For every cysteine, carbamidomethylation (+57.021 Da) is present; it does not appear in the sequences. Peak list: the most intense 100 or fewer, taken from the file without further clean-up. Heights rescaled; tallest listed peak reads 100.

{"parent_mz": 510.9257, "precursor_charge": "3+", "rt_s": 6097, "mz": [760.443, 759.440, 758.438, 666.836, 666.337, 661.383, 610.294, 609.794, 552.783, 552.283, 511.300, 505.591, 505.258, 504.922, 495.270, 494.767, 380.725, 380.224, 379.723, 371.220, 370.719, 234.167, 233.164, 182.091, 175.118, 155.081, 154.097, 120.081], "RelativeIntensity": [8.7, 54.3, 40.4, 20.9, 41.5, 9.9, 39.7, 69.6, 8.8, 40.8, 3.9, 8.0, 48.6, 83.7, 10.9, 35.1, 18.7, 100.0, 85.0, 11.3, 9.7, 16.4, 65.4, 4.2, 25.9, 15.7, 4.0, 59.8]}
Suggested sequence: QAIDDAVAGRPFDR (0.90)
Formula: C65H103N21O22 | Monoisotopic mass: 1529.7587 Da | Bonds covered: 5 of 13 | Protein: Peptidase (yegQ, Q88KT3) | Position in protein: 284-297 | Measured neutral mass: 1529.755 Da
Fragment assignments: 120.081 F immonium | 175.118 y1 | 182.091 b2-H2O | 494.767 y9^2+ | 495.270 y9^2+ isotope | 504.922 parent-H2O^3+ | 505.258 parent-H2O^3+ isotope | 505.591 parent-H2O^3+ 2nd isotope | 552.283 y10^2+ | 552.783 y10^2+ isotope | 609.794 y11^2+ | 610.294 y11^2+ isotope | 666.337 y12^2+ | 666.836 y12^2+ isotope

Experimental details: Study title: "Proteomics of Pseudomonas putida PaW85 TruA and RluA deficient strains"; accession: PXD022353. The sample material stems from Pseudomonas putida KT2440. Sample conditions: strain: PaW85 (KT2440 isogenic); material: whole cells; genotype: rluA deletion; medium: M9 glucose + casamino acids; time: mid-log phase. Peptides were produced with trypsin as the protease. Measured on LTQ Orbitrap XL.